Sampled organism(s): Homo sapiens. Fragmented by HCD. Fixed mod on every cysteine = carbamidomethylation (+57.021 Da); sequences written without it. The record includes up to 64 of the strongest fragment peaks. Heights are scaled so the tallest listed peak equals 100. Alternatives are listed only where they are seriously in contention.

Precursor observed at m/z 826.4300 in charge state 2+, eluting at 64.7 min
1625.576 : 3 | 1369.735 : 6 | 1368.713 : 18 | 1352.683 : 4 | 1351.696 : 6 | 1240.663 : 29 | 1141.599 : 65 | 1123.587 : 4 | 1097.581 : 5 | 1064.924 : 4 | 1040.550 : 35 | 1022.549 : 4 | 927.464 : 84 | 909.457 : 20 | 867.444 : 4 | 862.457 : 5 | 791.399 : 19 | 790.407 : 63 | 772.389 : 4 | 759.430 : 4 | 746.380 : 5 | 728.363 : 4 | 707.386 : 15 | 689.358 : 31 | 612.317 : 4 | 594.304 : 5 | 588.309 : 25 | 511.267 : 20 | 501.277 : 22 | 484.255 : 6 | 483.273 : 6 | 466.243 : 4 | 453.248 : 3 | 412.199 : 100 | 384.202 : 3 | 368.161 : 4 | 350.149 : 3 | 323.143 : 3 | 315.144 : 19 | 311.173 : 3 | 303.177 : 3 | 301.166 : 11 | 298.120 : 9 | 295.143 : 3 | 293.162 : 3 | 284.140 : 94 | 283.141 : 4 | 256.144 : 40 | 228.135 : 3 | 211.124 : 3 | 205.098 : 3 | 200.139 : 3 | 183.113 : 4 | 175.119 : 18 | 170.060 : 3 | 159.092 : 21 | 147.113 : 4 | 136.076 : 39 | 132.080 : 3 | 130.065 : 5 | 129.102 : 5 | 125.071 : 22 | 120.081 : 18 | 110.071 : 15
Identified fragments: 175.119 [y1], 303.177 [y2], 501.277 [y4], 588.309 [y5], 689.358 [y6], 790.407 [y7], 927.464 [y8], 1040.550 [y9], 1141.599 [y10], 1240.663 [y11], 1368.713 [y12], 284.140 [b2], 412.199 [b3], 511.267 [b4], 612.317 [b5], 862.457 [b7], 483.273 [y4-18], 484.255 [y4-17], 772.389 [y7-18], 909.457 [y8-18], 1123.587 [y10-18], 1351.696 [y12-17], 594.304 [b5-18], 707.386 [b6-18], 256.144 [a2], 384.202 [a3], 200.139 [internal QV-28], 228.135 [internal QV], 315.144 [internal WQ], 453.248 [internal TLHT], 110.071 [imm(H)], 159.092 [imm(W)]
Top candidate: PWQVTLHTTSPTQR
How sure: confident, 99%
Modifications: none
Chemical formula: C73H114N22O22
Calculated monoisotopic mass: 1650.8478 Da
Intensity explained: 78%
Bond coverage: 11 of 13
Source protein: Coagulation factor XI (F11, P03951)
Organism: Homo sapiens
Neutral mass: 1650.845 Da
Order taken from the database: P1-W2, P11-T12